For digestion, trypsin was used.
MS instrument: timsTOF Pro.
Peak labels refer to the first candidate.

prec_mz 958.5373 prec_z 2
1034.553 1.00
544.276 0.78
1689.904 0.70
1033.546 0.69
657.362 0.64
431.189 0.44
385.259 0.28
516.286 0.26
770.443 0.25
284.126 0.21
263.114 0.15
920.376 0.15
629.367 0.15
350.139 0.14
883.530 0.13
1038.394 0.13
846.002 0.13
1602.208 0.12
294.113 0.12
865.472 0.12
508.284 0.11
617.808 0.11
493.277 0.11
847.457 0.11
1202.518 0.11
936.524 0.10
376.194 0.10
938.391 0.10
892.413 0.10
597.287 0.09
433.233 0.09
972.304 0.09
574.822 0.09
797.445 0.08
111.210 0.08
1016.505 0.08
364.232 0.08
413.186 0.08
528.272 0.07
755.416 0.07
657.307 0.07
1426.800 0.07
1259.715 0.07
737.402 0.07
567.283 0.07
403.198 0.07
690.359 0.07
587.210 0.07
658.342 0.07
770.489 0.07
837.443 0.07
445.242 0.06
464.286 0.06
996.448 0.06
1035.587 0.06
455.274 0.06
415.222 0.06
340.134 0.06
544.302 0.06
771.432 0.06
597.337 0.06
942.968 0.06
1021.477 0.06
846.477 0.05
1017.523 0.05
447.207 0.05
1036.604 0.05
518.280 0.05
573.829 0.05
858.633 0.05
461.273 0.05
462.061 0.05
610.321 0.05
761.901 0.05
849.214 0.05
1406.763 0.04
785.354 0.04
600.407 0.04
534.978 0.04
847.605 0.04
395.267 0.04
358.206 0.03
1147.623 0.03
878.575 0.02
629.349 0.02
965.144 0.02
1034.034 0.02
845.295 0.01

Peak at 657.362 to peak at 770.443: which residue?
The match is leucine or isoleucine (L/I): gap 113.081, residue mass 113.084.

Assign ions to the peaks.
{"y3 +PIR": 385.259, "y6 +SQH": 737.402, "y7 +Q": 865.472, "y9 +PA": 1033.546, "y10++ +I": 573.829, "y11 +L": 1259.715, "y12 +F": 1406.763, "y15 +PAD": 1689.904, "b4": 395.267, "b6 +DF": 657.362, "b7 +L": 770.443, "b8 +I": 883.530, "y7-H2O": 847.457, "y9-H2O++": 508.284, "a6": 629.367, "internal PAD": 284.126, "internal PADFL": 544.276}

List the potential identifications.
LIPADFLIPAQSQHPIR (0.99)

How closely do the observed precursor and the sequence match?
Calculated m/z 958.5413 implies an error of -4.1 ppm.

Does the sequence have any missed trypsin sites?
No, none.

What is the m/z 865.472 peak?
At m/z 865.472: y7, corresponding to the last 7 residues (QSQHPIR), charge 1+.

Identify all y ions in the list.
y3, y6, y7, y9, y10, y11, y12 and y15.